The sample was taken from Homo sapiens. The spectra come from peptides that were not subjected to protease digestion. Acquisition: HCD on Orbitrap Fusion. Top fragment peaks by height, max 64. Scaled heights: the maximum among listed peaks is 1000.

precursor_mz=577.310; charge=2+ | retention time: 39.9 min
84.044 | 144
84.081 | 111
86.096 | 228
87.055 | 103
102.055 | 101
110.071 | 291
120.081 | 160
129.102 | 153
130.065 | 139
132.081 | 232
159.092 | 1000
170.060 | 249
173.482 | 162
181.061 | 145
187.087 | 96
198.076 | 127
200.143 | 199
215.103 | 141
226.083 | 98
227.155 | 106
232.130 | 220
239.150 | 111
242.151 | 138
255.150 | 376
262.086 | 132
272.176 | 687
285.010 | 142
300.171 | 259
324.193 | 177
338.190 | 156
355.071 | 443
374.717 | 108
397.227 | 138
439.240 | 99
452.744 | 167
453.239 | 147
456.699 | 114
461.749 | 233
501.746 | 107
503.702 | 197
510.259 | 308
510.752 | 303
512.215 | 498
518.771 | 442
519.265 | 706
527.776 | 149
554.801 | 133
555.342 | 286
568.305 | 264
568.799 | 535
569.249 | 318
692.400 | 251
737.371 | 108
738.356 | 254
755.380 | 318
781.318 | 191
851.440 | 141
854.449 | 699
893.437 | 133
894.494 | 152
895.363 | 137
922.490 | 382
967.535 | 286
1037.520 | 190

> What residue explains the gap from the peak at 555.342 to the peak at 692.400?
The separation is 137.058, consistent with histidine (H) at residue mass 137.059.

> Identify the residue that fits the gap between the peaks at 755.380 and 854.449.
For a gap of 99.069, the match is valine (V), with residue mass 99.068.

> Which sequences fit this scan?
1. WLVRHTENV: 0.99

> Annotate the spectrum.
232.130 y2, 755.380 y6, 854.449 y7, 967.535 y8, 300.171 b2, 555.342 b4, 692.400 b5, 397.227 b6^2, 922.490 b7, 461.749 b7^2, 518.771 b8^2, 215.103 y2-NH3, 737.371 y6-H2O, 738.356 y6-NH3, 338.190 b5-NH3^2, 452.744 b7-H2O^2, 453.239 b7-NH3^2, 510.259 b8-NH3^2, 272.176 a2, 894.494 a7, 568.305 precursor-H2O^2, 568.799 precursor-NH3^2, 84.044 imm E-H2O, 86.096 imm L/I, 87.055 imm N, 102.055 imm E, 110.071 imm H, 159.092 imm W

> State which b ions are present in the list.
b2, b4, b5, b6, b7 and b8.